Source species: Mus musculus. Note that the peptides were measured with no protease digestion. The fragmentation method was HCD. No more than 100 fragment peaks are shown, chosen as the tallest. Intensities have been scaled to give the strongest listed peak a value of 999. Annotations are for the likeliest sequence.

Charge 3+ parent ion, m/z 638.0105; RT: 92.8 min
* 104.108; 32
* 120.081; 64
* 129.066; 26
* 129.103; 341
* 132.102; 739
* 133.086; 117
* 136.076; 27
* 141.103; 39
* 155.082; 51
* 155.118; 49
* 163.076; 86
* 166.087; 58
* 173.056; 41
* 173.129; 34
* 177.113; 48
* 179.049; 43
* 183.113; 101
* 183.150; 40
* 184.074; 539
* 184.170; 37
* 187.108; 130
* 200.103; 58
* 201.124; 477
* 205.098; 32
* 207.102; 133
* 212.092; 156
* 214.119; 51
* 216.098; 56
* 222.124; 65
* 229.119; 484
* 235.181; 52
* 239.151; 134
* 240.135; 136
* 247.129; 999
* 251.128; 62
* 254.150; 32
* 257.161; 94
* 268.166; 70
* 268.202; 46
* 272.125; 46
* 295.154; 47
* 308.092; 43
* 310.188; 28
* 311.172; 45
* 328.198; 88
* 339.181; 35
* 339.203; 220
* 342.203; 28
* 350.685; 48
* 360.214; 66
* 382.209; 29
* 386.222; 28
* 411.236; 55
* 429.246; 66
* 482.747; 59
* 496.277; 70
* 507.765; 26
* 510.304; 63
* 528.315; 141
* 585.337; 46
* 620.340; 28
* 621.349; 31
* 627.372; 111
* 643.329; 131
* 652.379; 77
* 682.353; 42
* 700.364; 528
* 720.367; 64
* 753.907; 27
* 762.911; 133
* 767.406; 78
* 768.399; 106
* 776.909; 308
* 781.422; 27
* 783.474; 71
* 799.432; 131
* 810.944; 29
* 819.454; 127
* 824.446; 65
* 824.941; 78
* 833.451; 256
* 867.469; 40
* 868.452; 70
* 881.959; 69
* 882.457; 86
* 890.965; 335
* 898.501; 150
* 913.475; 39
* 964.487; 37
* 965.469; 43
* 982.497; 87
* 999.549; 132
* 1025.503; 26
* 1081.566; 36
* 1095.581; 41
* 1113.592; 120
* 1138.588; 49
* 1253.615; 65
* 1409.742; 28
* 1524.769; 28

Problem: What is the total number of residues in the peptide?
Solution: 18 residues.

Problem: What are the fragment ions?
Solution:
m/z 132.102: y1+ +L
m/z 247.129: y2+ +D
m/z 360.214: y3+ +L
m/z 627.372: y6+ +PGL
m/z 783.474: y7+ +R
m/z 898.501: y8+ +D
m/z 999.549: y9+ +T
m/z 1113.592: y10+ +N
m/z 257.161: b2+ +KQ
m/z 328.198: b3+ +A
m/z 429.246: b4+ +T
m/z 528.315: b5+ +V
m/z 585.337: b6+ +G
m/z 700.364: b7+ +D
m/z 350.685: b7++
m/z 799.432: b8+ +V
m/z 913.475: b9+ +N
m/z 507.765: b10++ +T
m/z 643.329: b12++ +DR
m/z 720.367: b14++ +PG
m/z 776.909: b15++ +L
m/z 833.451: b16++ +L
m/z 890.965: b17++ +D
m/z 229.119: y2-H2O+
m/z 342.203: y3-H2O+
m/z 1095.581: y10-H2O+
m/z 239.151: b2-H2O+
m/z 240.135: b2-NH3+
m/z 310.188: b3-H2O+
m/z 311.172: b3-NH3+
m/z 411.236: b4-H2O+
m/z 510.304: b5-H2O+
m/z 682.353: b7-H2O+
m/z 781.422: b8-H2O+
m/z 768.399: b15-NH3++
m/z 824.446: b16-H2O++
m/z 824.941: b16-NH3++
m/z 881.959: b17-H2O++
m/z 882.457: b17-NH3++
m/z 155.082: internal PG
m/z 173.056: internal GD
m/z 173.129: internal TV-CO
m/z 183.113: internal TV-H2O
m/z 200.103: internal QA
m/z 201.124: internal TV
m/z 214.119: internal VN
m/z 216.098: internal NT
m/z 268.166: internal PGL
m/z 272.125: internal VGD
m/z 496.277: internal PGLLD

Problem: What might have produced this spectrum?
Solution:
1. KQATVGDVNTDRPGLLDL: confident, 99%